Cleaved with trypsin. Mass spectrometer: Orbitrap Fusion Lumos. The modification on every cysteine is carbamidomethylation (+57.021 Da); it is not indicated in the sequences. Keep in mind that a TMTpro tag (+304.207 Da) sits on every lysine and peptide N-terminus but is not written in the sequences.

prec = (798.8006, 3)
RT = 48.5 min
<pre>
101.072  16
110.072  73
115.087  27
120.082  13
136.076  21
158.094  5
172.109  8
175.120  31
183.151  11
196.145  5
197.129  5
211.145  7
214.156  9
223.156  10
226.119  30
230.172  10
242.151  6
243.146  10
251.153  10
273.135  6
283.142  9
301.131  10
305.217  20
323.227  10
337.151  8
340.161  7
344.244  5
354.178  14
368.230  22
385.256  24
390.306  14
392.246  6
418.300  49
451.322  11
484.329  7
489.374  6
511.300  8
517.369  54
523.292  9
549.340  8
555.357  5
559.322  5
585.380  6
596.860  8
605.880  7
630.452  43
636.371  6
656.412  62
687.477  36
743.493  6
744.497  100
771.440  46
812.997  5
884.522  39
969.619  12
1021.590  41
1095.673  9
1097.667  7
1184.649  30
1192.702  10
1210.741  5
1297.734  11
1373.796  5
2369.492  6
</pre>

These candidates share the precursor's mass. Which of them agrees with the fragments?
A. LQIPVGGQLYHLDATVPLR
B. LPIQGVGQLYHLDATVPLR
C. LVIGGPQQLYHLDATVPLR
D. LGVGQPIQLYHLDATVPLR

C = LVIGGPQQLYHLDATVPLR. In terms of matched b and y ions, the counts are 16 for A, 16 for B, 20 for C and 16 for D.

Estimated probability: 99%
What each peak is: 101.072 -> immonium Q; 110.072 -> immonium H; 136.076 -> immonium Y; 158.094 -> y1-17; 175.120 -> y1; 183.151 -> int(PL-28); 197.129 -> int(VP); 211.145 -> int(PL); 214.156 -> int(QL-28); 223.156 -> int(HL-28); 226.119 -> int(PQ); 242.151 -> int(QL); 251.153 -> int(HL); 273.135 -> int(YH-28); 283.142 -> int(GPQ); 301.131 -> int(YH); 305.217 -> whole tag; 340.161 -> int(GGPQ); 354.178 -> int(PQQ); 368.230 -> y3-17; 385.256 -> y3; 390.306 -> a1; 418.300 -> b1; 484.329 -> y4; 489.374 -> a2; 511.300 -> y9^2+; 517.369 -> b2; 585.380 -> y5; 630.452 -> b3; 656.412 -> y6; 687.477 -> b4; 744.497 -> b5; 771.440 -> y7; 884.522 -> y8; 969.619 -> b7; 1021.590 -> y9; 1097.667 -> b8; 1184.649 -> y10; 1210.741 -> b9; 1297.734 -> y11; 1373.796 -> b10